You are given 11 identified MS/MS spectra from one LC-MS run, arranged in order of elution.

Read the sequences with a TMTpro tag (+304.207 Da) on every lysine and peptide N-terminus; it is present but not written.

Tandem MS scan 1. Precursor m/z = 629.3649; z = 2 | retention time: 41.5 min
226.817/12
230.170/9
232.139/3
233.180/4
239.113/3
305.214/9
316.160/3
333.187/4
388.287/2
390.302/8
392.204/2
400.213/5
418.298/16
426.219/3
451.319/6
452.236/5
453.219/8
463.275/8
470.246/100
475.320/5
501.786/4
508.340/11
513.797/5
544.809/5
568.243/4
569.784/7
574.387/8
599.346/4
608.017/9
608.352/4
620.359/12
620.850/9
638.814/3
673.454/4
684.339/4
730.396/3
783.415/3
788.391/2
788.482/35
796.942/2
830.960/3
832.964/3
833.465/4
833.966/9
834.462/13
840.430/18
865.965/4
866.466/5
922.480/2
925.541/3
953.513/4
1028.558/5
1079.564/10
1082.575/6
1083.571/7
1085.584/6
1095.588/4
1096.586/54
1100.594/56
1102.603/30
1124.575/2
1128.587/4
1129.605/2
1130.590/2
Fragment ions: y4 at 470.246; b5 at 788.482; y8 at 840.430; b1 at 418.298; parent-H2O^2+ at 620.359; parent-NH3^2+ at 620.850; intact tag at 305.214; b3 at 574.387; b6^2+ at 463.275; a1 at 390.302; y4-NH3 at 453.219; b2 at 475.320; y4-H2O at 452.236; b7^2+ at 513.797; y3 at 333.187; y6 at 684.339; y5-NH3 at 568.243; b4 at 673.454; y7 at 783.415; y3-NH3 at 316.160; b6 at 925.541; HT internal at 239.113; y2 at 232.139; y7^2+ at 392.204
Sequences that fit: {"IGVVDHTGR": "99%"}

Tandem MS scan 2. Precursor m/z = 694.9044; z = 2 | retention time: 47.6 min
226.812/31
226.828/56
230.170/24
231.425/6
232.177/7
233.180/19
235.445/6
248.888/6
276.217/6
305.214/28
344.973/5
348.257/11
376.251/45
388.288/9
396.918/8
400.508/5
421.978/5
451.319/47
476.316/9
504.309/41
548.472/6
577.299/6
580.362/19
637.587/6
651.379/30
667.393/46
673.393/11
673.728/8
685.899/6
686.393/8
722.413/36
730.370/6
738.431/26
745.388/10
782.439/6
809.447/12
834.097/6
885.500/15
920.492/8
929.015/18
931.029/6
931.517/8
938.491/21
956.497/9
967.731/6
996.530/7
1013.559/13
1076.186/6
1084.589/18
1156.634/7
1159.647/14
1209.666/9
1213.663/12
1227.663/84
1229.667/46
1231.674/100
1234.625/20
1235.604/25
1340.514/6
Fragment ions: y1 at 451.319; y3 at 667.393; b1 at 376.251; b2 at 504.309; b4 at 722.413; b3 at 651.379; intact tag at 305.214; y4 at 738.431; b6 at 938.491; y2 at 580.362; y5 at 885.500; y6 at 1013.559; b5 at 809.447; a1 at 348.257; a2 at 476.316; parent-NH3^2+ at 686.393; y6-NH3 at 996.530; parent-H2O^2+ at 685.899
Sequences that fit: {"AQFASEK": "99%"}

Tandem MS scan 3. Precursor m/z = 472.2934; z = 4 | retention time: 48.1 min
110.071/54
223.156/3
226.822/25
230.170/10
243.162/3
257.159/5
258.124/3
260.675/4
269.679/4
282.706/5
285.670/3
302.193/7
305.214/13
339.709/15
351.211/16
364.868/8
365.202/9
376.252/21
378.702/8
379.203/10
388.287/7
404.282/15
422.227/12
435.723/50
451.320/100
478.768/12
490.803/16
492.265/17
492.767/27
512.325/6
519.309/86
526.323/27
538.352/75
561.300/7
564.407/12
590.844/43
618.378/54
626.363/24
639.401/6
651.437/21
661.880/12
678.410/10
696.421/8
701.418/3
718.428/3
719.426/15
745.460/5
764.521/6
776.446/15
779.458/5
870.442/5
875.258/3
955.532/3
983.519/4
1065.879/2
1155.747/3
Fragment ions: y1 at 451.320; b6^2+ at 590.844; b5^2+ at 526.323; b7^2+ at 626.363; b1 at 376.252; b4^2+ at 490.803; intact tag at 305.214; b8^2+ at 661.880; y2 at 564.407; y2^2+ at 282.706; b9^2+ at 718.428
Sequences that fit: {"AKDGAEAAIK": "99%"}
Likely co-fragmented peptide: AHGGENIHIISK (4+), giving y2 at 538.352; y3 at 651.437; y4 at 764.521; b6 at 870.442; b7 at 983.519

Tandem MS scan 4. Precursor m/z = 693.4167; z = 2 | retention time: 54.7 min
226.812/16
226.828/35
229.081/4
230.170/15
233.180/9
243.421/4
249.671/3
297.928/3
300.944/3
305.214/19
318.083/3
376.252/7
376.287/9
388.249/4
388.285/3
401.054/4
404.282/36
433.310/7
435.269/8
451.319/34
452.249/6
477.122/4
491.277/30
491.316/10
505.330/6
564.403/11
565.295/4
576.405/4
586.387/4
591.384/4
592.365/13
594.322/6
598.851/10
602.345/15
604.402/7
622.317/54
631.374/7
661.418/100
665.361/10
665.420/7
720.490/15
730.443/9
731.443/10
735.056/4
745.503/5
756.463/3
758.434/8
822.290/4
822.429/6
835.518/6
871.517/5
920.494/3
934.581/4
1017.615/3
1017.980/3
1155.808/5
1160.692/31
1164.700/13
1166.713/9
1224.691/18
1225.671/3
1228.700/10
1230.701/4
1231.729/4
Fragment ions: parent-CH4SO^2+ at 661.418; y1 at 451.319; intact tag at 305.214; b3-CH4SO at 602.345; y4 at 720.490; y2 at 564.403; b5-CH4SO at 758.434; y1-H2O at 433.310; b1 at 452.249; y5 at 835.518; b5 at 822.429; b6-CH4SO at 871.517; y6 at 934.581
Sequences that fit: {"M[Oxidation]VDGVIK": "90%"}

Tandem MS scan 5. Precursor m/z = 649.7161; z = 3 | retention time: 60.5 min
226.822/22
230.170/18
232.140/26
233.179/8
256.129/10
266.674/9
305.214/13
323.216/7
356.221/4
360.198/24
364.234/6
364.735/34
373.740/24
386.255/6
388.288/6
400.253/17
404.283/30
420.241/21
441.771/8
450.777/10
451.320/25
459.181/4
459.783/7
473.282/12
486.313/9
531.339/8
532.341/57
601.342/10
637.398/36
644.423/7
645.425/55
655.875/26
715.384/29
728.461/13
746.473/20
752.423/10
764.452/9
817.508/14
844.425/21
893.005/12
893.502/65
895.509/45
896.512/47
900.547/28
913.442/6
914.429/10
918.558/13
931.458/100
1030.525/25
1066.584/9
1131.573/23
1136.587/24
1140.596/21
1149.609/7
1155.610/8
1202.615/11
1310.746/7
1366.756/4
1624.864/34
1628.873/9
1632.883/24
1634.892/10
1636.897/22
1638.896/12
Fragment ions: y2 at 637.398; b6^2+ at 655.875; y1 at 451.320; b1 at 420.241; intact tag at 305.214; y3 at 752.423; y7^2+ at 764.452; b6 at 1310.746
Sequences that fit: {"DLTKEDWK": "90%"}
Likely co-fragmented peptide: VQLTATVSENQLGQR (3+), giving y3 at 360.198; y4 at 473.282; b2 at 532.341; y5 at 601.342; b3 at 645.425; y6 at 715.384; b4 at 746.473; b5 at 817.508; y7 at 844.425; b6 at 918.558; y8 at 931.458; y9 at 1030.525; y10 at 1131.573; y11 at 1202.615

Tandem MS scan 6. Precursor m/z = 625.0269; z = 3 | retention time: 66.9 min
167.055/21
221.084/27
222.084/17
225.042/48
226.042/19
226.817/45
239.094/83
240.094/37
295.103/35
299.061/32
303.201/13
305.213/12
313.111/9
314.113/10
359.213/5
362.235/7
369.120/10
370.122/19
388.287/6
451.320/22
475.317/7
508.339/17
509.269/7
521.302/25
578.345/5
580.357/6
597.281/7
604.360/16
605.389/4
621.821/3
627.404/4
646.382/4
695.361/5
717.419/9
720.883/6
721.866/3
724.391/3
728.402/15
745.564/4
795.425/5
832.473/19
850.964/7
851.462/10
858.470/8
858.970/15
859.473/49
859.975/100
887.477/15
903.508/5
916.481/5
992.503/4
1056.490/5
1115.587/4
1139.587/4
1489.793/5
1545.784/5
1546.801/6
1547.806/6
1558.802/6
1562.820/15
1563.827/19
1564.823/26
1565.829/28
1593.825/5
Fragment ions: y6^2+ at 521.302; y1 at 451.320; b5 at 832.473; b3 at 604.360; intact tag at 305.213; b1 at 362.235; b2 at 475.317; y2 at 580.357; b6 at 903.508; y7-NH3 at 1139.587
Sequences that fit: {"GLEIDAFSREK": "90%"}

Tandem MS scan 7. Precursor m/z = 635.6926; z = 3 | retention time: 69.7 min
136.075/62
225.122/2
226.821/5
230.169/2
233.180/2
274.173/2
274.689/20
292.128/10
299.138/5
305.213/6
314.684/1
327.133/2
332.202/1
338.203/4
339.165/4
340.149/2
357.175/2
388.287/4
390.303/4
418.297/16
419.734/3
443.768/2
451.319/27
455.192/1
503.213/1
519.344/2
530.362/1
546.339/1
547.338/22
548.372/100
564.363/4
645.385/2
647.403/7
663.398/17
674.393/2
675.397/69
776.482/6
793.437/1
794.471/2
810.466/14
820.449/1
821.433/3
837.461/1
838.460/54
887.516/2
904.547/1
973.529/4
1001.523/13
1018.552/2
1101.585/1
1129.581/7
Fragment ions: y2 at 548.372; b3 at 675.397; imm. Y at 136.075; b4 at 838.460; y1 at 451.319; b2 at 547.338; y2^2+ at 274.689; y3 at 663.398; b1 at 418.297; a4 at 810.466; b5 at 1001.523; QY internal at 292.128; b6 at 1129.581; a3 at 647.403; y4 at 776.482; intact tag at 305.213; YY-CO internal at 299.138; a5 at 973.529; a1 at 390.303; b4-NH3 at 821.433; y5-NH3 at 887.516; a2 at 519.344; YY internal at 327.133; QID internal at 357.175; y3-H2O at 645.385; y5-H2O^2+ at 443.768; y3^2+ at 332.202; a6 at 1101.585; QYY internal at 455.192; b4-H2O at 820.449; y5 at 904.547; y2-H2O at 530.362
Sequences that fit: {"LEQYYQIDPK": "99%"}

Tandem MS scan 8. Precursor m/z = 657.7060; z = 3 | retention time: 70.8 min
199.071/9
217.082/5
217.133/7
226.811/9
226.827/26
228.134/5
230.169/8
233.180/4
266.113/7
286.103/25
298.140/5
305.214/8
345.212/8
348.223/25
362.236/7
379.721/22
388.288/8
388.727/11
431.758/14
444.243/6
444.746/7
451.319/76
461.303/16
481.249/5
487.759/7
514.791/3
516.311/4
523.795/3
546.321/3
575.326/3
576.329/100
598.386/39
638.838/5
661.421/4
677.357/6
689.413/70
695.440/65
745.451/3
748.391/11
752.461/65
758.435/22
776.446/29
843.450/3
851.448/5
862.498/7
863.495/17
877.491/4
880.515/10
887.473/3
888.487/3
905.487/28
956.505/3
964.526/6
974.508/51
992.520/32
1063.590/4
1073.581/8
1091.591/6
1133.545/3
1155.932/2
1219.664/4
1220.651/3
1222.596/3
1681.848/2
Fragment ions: b3 at 576.329; y1 at 451.319; b4 at 689.413; y3 at 695.440; y4 at 752.461; b7-H2O at 974.508; y2 at 598.386; b7 at 992.520; b5 at 776.446; b6 at 905.487; y3^2+ at 348.223; b5-H2O at 758.435; y5-NH3 at 863.495; b2 at 461.303; y5 at 880.515; SE-H2O internal at 199.071; intact tag at 305.214; b8-H2O at 1073.581; b1 at 362.236; b8 at 1091.591; a7 at 964.526; SE internal at 217.082; VQ internal at 228.134; a6 at 877.491; a8 at 1063.590; a4 at 661.421; b6-H2O at 887.473
Sequences that fit: {"GVDISESVQGPFK": "99%"}

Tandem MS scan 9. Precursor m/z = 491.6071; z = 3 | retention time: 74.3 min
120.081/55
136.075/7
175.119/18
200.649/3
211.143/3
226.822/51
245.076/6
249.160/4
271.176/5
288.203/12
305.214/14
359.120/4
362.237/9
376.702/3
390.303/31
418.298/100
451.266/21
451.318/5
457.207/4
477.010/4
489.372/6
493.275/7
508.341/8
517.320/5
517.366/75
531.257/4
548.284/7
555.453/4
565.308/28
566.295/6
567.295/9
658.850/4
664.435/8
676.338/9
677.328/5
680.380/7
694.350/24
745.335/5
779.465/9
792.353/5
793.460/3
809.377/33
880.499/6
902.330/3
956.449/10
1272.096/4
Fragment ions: b1 at 418.298; b2 at 517.366; imm. F at 120.081; y6 at 809.377; a1 at 390.303; y4 at 565.308; y5 at 694.350; y3 at 451.266; y1 at 175.119; intact tag at 305.214; y2 at 288.203; y7 at 956.449; b4 at 779.465; y5-H2O at 676.338; b3 at 664.435; imm. Y at 136.075; y4-NH3 at 548.284; DE internal at 245.076; a2 at 489.372; y6-NH3 at 792.353; y5-NH3 at 677.328; y2-NH3 at 271.176; DEN internal at 359.120
Sequences that fit: {"IVFDENYIR": "99%"}

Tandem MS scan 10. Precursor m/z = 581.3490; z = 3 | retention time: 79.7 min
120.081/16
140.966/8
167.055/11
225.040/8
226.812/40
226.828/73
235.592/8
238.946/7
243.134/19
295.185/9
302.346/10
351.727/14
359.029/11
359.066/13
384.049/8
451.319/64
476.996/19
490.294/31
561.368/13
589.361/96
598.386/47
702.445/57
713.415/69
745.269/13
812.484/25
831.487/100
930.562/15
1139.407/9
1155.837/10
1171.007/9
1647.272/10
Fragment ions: b5 at 831.487; b3 at 589.361; y3 at 713.415; y1 at 451.319; b4 at 702.445; y2 at 598.386; b2 at 490.294; y4 at 812.484; IE internal at 243.134; imm. F at 120.081; b6 at 930.562; a3 at 561.368
Sequences that fit: {"QGVIEVVDFK": "99%"}

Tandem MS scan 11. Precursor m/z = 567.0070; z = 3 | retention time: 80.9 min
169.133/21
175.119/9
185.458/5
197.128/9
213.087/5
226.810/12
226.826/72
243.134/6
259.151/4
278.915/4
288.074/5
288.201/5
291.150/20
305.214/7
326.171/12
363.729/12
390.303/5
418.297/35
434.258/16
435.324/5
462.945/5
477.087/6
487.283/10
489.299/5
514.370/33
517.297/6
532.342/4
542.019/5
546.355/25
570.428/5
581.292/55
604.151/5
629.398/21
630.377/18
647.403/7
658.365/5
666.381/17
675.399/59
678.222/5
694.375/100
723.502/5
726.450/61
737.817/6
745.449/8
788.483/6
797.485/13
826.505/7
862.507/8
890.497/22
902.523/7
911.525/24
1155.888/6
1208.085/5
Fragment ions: y6 at 726.450; b3 at 675.399; b1 at 418.297; y4 at 514.370; b2 at 546.355; y8 at 911.525; y5 at 629.398; y7 at 797.485; PDI internal at 326.171; y6^2+ at 363.729; y1 at 175.119; b5 at 902.523; intact tag at 305.214; a3 at 647.403; b4 at 788.483; y2 at 288.201; a1 at 390.303
Sequences that fit: {"LQELNAPDIIIR": "99%"}

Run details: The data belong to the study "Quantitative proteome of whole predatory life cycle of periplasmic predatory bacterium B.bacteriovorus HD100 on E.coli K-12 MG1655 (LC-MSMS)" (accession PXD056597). The biological source of the sample is Bdellovibrio bacteriovorus HD100. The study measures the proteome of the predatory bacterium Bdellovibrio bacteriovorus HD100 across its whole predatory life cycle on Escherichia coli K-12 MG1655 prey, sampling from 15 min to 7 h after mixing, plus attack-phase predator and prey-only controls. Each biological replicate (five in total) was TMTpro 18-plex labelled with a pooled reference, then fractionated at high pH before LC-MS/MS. The sample: strain: HD100 and K-12 MG1655; material: cell pellet; genotype: wild type; medium: Ca/HEPES buffer. The enzyme used for digestion was trypsin. Data were collected on Orbitrap Fusion Lumos.